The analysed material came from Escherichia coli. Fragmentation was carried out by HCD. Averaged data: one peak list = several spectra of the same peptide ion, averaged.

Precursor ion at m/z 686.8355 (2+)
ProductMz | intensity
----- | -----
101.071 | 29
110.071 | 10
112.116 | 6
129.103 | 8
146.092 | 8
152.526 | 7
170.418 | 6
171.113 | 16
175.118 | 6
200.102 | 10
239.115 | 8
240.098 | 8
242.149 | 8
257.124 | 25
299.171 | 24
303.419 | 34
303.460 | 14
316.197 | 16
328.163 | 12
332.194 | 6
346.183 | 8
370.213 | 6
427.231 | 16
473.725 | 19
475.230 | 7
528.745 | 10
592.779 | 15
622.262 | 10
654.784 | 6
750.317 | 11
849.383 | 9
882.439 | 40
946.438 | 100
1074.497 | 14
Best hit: VAQQPVQM(ox)ENGR
Match probability: 99%
PTMs: oxidation on M8
Chemical formula: C55H93N19O20S
Monoisotopic mass: 1371.6565 Da
Bonds covered: 9 of 11
Protein: Murein hydrolase activator NlpD (nlpD, P0ADA3)
Protein's organism: Escherichia coli
Order not shown by the fragments: V1-A2, N10-G11
Ion assignments: y(1) +R 175.118, y(3) +NG 346.183, y(4) +E 475.230, y(5) +M(ox) 622.262, y(6) +Q 750.317, y(7) +V 849.383, y(8) +P 946.438, y(8)(2+) 473.725, y(9) +Q 1074.497, b(2) +VA 171.113, b(3) +Q 299.171, b(4) +Q 427.231, y(8)-CH4SO 882.439, y(9)-H2O(2+) 528.745, y(10)-H2O(2+) 592.779, int AQ 200.102, int QQ 257.124, int AQQ 328.163, imm Q 101.071